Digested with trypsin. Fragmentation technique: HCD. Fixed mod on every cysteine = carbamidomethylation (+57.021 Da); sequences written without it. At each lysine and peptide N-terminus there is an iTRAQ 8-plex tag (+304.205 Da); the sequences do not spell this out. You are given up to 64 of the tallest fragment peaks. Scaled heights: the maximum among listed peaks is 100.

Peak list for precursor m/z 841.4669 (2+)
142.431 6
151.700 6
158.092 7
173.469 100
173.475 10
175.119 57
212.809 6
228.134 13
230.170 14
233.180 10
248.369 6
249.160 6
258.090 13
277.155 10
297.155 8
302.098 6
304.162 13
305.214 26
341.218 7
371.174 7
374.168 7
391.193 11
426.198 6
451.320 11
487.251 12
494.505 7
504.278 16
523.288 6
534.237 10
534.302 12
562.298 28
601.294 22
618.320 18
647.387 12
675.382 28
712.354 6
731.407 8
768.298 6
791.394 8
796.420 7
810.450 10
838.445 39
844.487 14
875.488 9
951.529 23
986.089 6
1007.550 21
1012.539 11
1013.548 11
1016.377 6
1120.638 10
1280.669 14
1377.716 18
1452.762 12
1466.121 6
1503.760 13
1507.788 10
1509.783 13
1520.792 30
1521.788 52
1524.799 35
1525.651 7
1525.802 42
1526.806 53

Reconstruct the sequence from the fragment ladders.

Precursor m/z 841.4669 at 2+ works out to 1680.919 Da neutral mass.

Here is the y series, read from the C-terminus and starting from water plus a proton (19.018):
y1 175.119: +156.101 = R
y2 304.162: +129.043 = E
y3 391.193: +87.031 = S
y4 504.278: +113.085 = L/I
y5 618.320: +114.042 = N
y6 731.407: +113.087 = L/I
y7 844.487: +113.080 = L/I
y8 1007.550: +163.063 = Y
y9 1120.638: +113.088 = L/I
y10 1280.669: +160.031 = C(+57.02)
Interval from the last y ion to the full peptide (MH+): 401.26 = P with the terminal +304.21

b series read N-terminus first; origin at a proton (1.007):
b2 562.298: +561.291 = a gap, perhaps C(+57.02) + P, or E + Q, after taking off the terminal +304.21
b3 675.382: +113.084 = L/I
b4 838.445: +163.063 = Y
b5 951.529: +113.084 = L/I

Matched peptide: PCIYLINLSER. Calculated mass: 1680.918 Da. Telling L from I takes more than these masses.

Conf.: firm
Annotation: y1-NH3 at 158.092, y1 at 175.119, y2 at 304.162, cleaved tag at 305.214, LIN internal at 341.218, y3-NH3 at 374.168, y3 at 391.193, y4-NH3 at 487.251, y4 at 504.278, a2 at 534.302, b2 at 562.298, y5-NH3 at 601.294, y5 at 618.320, a3 at 647.387, b3 at 675.382, y6 at 731.407, a4 at 810.450, b4 at 838.445, y7 at 844.487, b5 at 951.529, y8 at 1007.550, y9 at 1120.638, y10 at 1280.669